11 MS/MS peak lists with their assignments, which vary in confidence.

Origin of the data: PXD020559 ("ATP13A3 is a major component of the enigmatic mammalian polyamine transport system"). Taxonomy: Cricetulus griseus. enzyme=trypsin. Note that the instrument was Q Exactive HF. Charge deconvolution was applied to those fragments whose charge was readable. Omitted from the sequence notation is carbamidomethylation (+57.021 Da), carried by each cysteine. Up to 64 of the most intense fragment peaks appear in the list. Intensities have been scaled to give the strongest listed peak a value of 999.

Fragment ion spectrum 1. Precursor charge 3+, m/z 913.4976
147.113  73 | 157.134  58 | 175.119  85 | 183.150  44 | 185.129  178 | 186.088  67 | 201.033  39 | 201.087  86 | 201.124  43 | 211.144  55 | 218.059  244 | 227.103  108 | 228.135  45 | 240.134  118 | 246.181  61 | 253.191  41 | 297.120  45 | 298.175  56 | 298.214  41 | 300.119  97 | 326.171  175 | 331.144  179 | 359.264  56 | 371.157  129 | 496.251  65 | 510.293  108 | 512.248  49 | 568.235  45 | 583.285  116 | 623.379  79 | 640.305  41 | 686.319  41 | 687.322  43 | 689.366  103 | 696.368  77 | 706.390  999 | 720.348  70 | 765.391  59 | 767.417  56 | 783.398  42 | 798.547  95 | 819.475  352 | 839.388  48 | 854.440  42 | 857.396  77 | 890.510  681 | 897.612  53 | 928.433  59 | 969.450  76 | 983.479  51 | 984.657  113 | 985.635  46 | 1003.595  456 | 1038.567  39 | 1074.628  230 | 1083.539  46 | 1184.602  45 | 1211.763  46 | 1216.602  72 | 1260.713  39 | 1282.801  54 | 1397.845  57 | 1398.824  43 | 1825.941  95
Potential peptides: not identified
Neutral mass: 2737.471 Da

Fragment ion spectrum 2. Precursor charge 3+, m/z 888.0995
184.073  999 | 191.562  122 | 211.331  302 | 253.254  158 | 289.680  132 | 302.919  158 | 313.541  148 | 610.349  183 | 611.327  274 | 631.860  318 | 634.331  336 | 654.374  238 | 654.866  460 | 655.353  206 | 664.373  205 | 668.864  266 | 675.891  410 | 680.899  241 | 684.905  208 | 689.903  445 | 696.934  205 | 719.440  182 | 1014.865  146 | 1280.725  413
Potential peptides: unassigned
Neutral mass: 2661.277 Da

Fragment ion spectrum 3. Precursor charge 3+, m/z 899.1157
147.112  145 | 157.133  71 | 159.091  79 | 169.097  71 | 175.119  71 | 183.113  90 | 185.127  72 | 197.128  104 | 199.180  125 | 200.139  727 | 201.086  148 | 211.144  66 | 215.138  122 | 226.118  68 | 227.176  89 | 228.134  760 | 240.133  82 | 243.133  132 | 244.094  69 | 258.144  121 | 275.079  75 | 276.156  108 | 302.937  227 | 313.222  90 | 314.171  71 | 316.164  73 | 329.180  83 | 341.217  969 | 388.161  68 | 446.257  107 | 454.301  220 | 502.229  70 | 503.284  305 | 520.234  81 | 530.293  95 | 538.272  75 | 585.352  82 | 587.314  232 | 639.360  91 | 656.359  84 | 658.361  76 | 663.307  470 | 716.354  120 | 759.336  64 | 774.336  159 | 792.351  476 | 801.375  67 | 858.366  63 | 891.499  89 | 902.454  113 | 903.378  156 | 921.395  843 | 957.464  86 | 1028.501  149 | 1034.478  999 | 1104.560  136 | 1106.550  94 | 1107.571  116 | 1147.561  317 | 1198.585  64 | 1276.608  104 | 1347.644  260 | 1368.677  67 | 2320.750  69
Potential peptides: no peptide assigned
Neutral mass: 2694.325 Da

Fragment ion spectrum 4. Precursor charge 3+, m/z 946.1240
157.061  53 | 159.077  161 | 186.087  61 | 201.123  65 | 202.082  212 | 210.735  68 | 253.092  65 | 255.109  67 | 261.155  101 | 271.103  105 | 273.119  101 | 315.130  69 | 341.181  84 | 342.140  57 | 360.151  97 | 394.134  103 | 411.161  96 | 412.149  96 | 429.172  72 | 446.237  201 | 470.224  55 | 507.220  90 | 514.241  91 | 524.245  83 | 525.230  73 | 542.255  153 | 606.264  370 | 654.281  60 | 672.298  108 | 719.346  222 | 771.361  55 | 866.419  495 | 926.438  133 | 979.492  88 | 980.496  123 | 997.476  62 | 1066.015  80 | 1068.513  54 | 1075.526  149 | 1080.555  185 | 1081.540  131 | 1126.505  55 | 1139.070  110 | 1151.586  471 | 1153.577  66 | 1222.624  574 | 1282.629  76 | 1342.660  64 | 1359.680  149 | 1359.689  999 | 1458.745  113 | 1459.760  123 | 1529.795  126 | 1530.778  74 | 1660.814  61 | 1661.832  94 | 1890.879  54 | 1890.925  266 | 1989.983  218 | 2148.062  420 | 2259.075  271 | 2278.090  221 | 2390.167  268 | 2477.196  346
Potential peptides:
* SANSSLEGTVTEMAVHAATIFLCGQNK (0.99)
Modified residues: only the fixed ones
Calculated mass: 2835.3531 Da
From protein: E3 ubiquitin-protein ligase RNF213 (Rnf213, A0A9J7H2D3)
Neutral mass: 2835.350 Da
Labelled peaks: 159.08 = b2; 186.09 = internal AN; 201.12 = internal SL; 202.08 = internal NS; 255.11 = b3-H2O; 261.16 = y2; 273.12 = b3; 342.14 = b4-H2O; 360.15 = b4; 429.17 = b5-H2O; 446.24 = y4; 542.26 = b6-H2O; 606.26 = y5; 719.35 = y6; 866.42 = y7; 979.49 = y8; 1066.02 = y20-NH3 2+; 1080.56 = y9; 1139.07 = y21 2+; 1151.59 = y10; 1222.62 = y11; 1282.63 = y24 2+; 1342.66 = y12-NH3; 1359.68 = y12; 1458.75 = y13; 1459.76 = y13 iso1; 1529.80 = y14; 1660.81 = y15; 1661.83 = y15 iso1; 1890.93 = y17; 1989.98 = y18; 2148.06 = y20; 2259.08 = y21-H2O; 2390.17 = y22; 2477.20 = y23

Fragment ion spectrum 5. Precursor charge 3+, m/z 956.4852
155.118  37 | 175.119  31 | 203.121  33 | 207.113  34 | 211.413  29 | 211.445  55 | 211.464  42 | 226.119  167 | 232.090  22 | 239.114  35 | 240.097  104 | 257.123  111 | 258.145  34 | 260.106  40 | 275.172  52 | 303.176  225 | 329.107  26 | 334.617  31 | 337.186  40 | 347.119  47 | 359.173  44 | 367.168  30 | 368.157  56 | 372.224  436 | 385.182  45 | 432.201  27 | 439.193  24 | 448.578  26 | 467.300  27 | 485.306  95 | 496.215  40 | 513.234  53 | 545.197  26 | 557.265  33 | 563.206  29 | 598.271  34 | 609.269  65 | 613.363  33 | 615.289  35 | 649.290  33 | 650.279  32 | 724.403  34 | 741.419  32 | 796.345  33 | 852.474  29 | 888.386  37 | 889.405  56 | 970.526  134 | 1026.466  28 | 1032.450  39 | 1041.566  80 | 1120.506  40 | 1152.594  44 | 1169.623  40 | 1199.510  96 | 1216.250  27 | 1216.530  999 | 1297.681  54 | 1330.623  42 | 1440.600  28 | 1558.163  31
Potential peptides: not identified
Neutral mass: 2866.434 Da

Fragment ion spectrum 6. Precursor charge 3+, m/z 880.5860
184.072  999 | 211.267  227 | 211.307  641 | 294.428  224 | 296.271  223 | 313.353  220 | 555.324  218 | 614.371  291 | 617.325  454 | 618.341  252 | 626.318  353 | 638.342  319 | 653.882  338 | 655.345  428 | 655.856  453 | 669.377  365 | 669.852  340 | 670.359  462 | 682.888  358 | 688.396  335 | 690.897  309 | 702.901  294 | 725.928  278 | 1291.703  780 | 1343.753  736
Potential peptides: unassigned
Neutral mass: 2638.736 Da

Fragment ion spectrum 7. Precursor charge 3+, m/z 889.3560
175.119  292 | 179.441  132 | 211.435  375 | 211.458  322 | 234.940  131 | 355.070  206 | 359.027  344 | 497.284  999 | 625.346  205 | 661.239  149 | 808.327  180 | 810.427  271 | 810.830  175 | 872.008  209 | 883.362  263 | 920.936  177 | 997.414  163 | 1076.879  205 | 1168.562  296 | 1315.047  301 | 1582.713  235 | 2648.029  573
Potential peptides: no confident match
Neutral mass: 2665.046 Da

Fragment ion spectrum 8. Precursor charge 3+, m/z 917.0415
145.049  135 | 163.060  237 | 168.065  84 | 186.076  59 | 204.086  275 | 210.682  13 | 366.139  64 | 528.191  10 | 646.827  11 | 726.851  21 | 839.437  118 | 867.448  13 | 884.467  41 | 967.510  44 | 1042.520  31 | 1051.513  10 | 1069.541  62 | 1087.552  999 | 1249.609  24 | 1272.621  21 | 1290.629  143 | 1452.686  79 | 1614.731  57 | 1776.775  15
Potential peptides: unassigned
Neutral mass: 2748.103 Da

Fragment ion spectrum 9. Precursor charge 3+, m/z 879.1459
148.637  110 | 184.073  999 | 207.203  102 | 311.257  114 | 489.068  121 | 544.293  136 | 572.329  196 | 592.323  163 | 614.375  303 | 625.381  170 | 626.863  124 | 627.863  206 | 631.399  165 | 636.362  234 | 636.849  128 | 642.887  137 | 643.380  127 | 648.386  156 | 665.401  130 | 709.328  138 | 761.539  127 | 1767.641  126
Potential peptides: unassigned
Neutral mass: 2634.416 Da

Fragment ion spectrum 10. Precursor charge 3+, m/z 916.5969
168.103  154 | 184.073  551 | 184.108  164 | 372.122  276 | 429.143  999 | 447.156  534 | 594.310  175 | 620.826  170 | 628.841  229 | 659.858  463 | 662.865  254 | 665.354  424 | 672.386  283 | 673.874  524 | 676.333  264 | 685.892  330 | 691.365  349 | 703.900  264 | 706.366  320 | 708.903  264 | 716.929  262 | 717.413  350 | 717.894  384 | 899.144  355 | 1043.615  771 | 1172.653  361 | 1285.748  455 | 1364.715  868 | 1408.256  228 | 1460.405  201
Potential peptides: unidentified
Neutral mass: 2746.769 Da

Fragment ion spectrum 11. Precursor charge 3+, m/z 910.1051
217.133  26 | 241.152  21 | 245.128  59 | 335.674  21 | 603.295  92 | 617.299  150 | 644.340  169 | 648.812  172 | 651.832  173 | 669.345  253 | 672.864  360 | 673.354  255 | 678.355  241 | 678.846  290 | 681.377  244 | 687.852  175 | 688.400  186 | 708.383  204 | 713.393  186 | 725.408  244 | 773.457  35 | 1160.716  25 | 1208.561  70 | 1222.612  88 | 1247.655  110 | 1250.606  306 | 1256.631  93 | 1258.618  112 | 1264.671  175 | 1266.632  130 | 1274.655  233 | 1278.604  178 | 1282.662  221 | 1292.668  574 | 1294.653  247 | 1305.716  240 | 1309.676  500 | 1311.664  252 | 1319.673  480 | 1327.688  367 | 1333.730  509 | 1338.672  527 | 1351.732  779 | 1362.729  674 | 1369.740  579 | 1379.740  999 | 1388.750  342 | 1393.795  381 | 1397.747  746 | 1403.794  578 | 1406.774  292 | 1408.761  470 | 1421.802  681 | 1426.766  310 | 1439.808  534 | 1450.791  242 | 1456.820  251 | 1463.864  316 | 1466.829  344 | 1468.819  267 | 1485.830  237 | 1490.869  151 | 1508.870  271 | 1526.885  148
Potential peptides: none found
Neutral mass: 2727.293 Da